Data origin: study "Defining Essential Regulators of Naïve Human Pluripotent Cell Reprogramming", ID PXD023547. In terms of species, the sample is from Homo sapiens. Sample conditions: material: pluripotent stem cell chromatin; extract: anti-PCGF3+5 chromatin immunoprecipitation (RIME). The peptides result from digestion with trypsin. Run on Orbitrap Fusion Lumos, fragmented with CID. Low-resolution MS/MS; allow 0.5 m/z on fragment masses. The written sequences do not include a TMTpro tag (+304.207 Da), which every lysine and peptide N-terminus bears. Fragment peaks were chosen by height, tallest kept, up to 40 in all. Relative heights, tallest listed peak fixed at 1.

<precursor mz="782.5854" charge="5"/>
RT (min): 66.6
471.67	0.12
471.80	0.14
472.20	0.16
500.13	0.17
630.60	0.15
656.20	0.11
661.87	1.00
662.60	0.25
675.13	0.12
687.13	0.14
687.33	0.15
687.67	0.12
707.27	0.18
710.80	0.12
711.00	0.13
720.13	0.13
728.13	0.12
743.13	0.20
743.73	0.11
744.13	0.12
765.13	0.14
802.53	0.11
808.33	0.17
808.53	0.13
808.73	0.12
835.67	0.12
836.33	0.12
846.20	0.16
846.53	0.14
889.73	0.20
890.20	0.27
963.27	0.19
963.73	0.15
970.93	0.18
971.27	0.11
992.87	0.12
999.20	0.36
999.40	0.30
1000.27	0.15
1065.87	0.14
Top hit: ADNN[+0.9840]FNKEQQNAFYEILNM[+15.9949]PNLNEEQR (35%); alternatively ADN[+0.9840]NFNKEQQNAFYEILNM[+15.9949]PNLNEEQR (25%); alternatively ADNNFN[+0.9840]KEQQNAFYEILNM[+15.9949]PNLNEEQR (10%); alternatively ADNNFNKEQQN[+0.9840]AFYEILNM[+15.9949]PNLNEEQR (5%)
Neutral mass: 3907.891 Da
Peaks accounted for (top candidate): 675.13 y5; 808.33 y13^2; 890.20 y14^2; 963.73 y15^2; 999.20 y16^2; 999.40 y8; 1000.27 y8 isotope